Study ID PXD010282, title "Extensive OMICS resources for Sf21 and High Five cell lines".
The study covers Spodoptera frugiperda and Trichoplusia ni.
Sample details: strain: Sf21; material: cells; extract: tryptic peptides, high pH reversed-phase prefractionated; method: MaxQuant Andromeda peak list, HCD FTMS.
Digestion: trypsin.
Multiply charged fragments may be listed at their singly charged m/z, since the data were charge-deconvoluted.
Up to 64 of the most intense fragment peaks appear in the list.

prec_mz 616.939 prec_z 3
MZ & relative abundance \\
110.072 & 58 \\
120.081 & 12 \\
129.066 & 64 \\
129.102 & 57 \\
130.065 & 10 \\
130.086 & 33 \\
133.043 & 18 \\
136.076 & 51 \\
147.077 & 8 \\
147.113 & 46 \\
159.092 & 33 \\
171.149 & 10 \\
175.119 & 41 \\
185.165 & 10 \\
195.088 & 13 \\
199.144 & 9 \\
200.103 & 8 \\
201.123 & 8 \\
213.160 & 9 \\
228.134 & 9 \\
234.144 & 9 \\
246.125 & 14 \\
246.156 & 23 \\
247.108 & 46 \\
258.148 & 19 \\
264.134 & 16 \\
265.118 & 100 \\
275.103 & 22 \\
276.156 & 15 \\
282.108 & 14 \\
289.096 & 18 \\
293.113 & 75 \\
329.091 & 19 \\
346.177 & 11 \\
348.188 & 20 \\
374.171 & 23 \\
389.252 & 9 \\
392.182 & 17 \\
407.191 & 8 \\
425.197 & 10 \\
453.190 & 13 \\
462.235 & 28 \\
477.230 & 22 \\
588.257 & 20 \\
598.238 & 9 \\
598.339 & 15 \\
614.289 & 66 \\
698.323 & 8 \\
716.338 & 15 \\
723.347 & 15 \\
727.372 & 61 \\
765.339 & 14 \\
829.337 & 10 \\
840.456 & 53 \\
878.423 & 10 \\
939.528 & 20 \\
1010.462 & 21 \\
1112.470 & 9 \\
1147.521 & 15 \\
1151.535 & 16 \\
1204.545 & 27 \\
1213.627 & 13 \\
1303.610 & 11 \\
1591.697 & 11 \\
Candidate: GAEC[+57.0215]GAVGHC[+57.0215]TSTVWEK (0.99)
PTMs: carbamidomethylation on C4 and carbamidomethylation on C10; Formula: C76H117N23O27S2; Calculated monoisotopic mass: 1847.7931 Da; Protein match: Pulmonary surfactant-associated protein B (LOC118265213, A0A9R0EA71); Species: Spodoptera frugiperda; Measured neutral mass: 1847.795 Da; Order not fixed by the main ion series: G1-A2, G5-A6, C10-V14
Annotated peaks: {"110.072": "imm. H", "129.066": "b2", "129.102": "y1-18", "130.086": "y1-17", "133.043": "imm. C(cam)", "147.113": "y1", "159.092": "imm. W", "228.134": "int(GAV)", "258.148": "y2-18", "276.156": "y2", "289.096": "int(C[+57.0215]GA)", "462.235": "y3", "716.338": "y13^2", "1010.462": "y8", "1147.521": "y9", "1204.545": "y10", "1303.610": "y11", "1591.697": "y14"}